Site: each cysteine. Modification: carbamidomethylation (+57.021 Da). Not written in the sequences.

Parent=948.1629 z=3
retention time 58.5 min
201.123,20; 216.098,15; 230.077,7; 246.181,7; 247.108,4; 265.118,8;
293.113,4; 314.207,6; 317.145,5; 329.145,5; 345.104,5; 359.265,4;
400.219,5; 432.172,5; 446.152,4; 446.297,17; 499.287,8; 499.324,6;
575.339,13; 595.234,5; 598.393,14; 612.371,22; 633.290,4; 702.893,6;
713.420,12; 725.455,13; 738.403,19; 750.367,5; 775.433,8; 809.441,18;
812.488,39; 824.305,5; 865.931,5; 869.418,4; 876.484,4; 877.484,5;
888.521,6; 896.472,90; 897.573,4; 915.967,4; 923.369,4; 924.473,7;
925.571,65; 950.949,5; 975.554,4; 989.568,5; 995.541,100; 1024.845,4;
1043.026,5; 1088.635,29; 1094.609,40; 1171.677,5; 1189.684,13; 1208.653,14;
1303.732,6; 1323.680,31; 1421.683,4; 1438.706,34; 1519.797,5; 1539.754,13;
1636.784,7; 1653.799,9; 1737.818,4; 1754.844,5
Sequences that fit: {"SLIGKVDVIYTNTDN[Deamidated]NVVSAYESLVK": "90%", "SLIGKVDVIYTNTDNN[Deamidated]VVSAYESLVK": "10%"}
Positional isomers that this scan does not fully resolve.
Modifications: deamidation on N15
Explained intensity: 88%
Bond coverage: 22 of 25
Residues whose order the peaks leave open: S1-L2, G4-K5, V25-K26
Ions assigned under the best match:
201.123,20 <b2>; 216.098,15 <TN internal>; 230.077,7 <N[Deamidated]N internal>; 246.181,7 <y2>; 247.108,4 <YT-18 internal>; 265.118,8 <YT internal>;
293.113,4 <YE internal>; 314.207,6 <b3>; 317.145,5 <TNT internal>; 329.145,5 <N[Deamidated]NV internal>; 345.104,5 <DN[Deamidated]N internal>; 359.265,4 <y3>;
400.219,5 <GKVD internal>; 432.172,5 <TNTD internal>; 446.152,4 <NTDN[Deamidated] internal>; 446.297,17 <y4>; 499.287,8 <unknown>; 499.324,6 <b5>;
575.339,13 <y5>; 595.234,5 <unknown>; 598.393,14 <b6>; 612.371,22 <unknown>; 633.290,4 <unknown>; 702.893,6 <b13^2+>;
713.420,12 <b7>; 725.455,13 <unknown>; 738.403,19 <y6>; 750.367,5 <unknown>; 775.433,8 <unknown>; 809.441,18 <y7>;
812.488,39 <b8>; 824.305,5 <unknown>; 865.931,5 <b16-18^2+>; 869.418,4 <y16-17^2+>; 876.484,4 <unknown>; 877.484,5 <unknown>;
888.521,6 <unknown>; 896.472,90 <y8>; 897.573,4 <a9>; 915.967,4 <b17-17^2+>; 923.369,4 <unknown>; 924.473,7 <b17^2+>;
925.571,65 <b9>; 950.949,5 <y17-17^2+>; 975.554,4 <unknown>; 989.568,5 <unknown>; 995.541,100 <y9>; 1024.845,4 <unknown>;
1043.026,5 <unknown>; 1088.635,29 <b10>; 1094.609,40 <y10>; 1171.677,5 <b11-18>; 1189.684,13 <b11>; 1208.653,14 <y11>;
1303.732,6 <b12>; 1323.680,31 <y12>; 1421.683,4 <y13-17>; 1438.706,34 <y13>; 1519.797,5 <b14>; 1539.754,13 <y14>;
1636.784,7 <y15-17>; 1653.799,9 <y15>; 1737.818,4 <y16-17>; 1754.844,5 <y16>

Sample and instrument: Species sampled: Cupriavidus necator H16. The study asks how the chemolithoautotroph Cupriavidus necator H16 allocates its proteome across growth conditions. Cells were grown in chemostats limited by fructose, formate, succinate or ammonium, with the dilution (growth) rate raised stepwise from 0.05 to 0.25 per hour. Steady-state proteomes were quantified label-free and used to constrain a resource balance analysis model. Experimental condition: strain: H16 (DSM 428); genome: GCA_000009285.2; material: whole cells; setting: chemostat steady state; medium: minimal medium, ammonium limitation (fructose carbon source); dilution rate: 0.20 per hour. Cleavage enzyme: trypsin. Tandem mass spectra were obtained on Q Exactive HF by means of HCD fragmentation.